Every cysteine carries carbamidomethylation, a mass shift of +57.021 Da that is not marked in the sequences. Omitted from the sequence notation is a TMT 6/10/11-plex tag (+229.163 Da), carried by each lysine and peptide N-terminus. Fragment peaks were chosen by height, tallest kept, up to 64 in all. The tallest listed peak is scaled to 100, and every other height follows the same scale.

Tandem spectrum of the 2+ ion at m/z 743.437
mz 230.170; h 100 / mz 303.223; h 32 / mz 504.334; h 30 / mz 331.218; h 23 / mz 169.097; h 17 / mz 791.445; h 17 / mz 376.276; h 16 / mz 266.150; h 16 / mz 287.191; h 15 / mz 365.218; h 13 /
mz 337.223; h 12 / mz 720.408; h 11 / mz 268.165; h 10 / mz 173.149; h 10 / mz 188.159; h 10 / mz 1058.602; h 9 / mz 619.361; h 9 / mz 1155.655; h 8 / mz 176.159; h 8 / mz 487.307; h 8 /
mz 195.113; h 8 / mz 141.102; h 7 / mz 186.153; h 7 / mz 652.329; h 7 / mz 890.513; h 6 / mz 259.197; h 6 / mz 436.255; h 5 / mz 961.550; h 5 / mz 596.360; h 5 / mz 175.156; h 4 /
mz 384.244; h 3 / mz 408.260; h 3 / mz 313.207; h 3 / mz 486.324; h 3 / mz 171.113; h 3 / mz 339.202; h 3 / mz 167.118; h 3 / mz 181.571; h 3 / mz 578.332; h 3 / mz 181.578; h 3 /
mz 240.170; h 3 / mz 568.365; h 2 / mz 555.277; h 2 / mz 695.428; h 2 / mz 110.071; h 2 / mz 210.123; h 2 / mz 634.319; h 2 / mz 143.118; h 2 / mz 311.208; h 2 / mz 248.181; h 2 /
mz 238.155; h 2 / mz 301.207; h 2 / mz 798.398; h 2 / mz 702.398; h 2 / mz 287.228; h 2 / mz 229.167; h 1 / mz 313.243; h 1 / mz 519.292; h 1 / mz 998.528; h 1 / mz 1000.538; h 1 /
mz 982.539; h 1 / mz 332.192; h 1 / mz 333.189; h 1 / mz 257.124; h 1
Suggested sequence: TPPAVATDQK (prob. 99%)
PTMs: only the fixed ones
Molecular formula: C60[13C]8H114N14[15N]2O20
Monoisotopic mass: 1484.8604 Da
Matched intensity: 68%
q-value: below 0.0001
From protein: Protein piccolo (Pclo, Q9QYX7)
Position in protein: 1120-1129
Taxon: Mus musculus
Measured neutral mass: 1484.859 Da
Annotated peaks:
| m/z | ion |
|---|---|
| 230.170 | cleaved tag |
| 303.223 | a(1) |
| 504.334 | y(2) |
| 331.218 | b(1) |
| 791.445 | y(5) |
| 376.276 | y(1) |
| 266.150 | int. PPA |
| 365.218 | int. PPAV |
| 720.408 | y(4) |
| 268.165 | int. PAV |
| 1058.602 | y(8) |
| 619.361 | y(3) |
| 1155.655 | y(9) |
| 487.307 | y(2)-NH3 |
| 890.513 | y(6) |
| 436.255 | int. PPAVA |
| 961.550 | y(7) |
| 596.360 | b(4) |
| 486.324 | y(2)-H2O |
| 339.202 | int. PAVA |
| 578.332 | y(9)++ |
| 568.365 | a(4) |
| 555.277 | int. PAVATD |
| 695.428 | b(5) |
| 702.398 | y(4)-H2O |
| 982.539 | b(8) |

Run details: The sample derives from Mus musculus. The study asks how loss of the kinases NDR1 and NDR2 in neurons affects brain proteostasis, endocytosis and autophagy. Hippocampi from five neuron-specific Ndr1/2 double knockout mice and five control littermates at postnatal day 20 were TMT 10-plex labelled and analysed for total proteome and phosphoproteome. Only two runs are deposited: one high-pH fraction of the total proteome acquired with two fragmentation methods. Experimental condition: strain: C57BL/6J background; material: hippocampus; time: postnatal day 20; extract: total proteome (phospho-enrichment flow-through), high-pH reversed-phase fraction; tmt mix: 5 control and 5 Ndr1/2 double knockout hippocampi; fraction: high-pH fraction 4. Digest: trypsin. Mass spectrometer: Orbitrap Eclipse. Fragmentation method: HCD.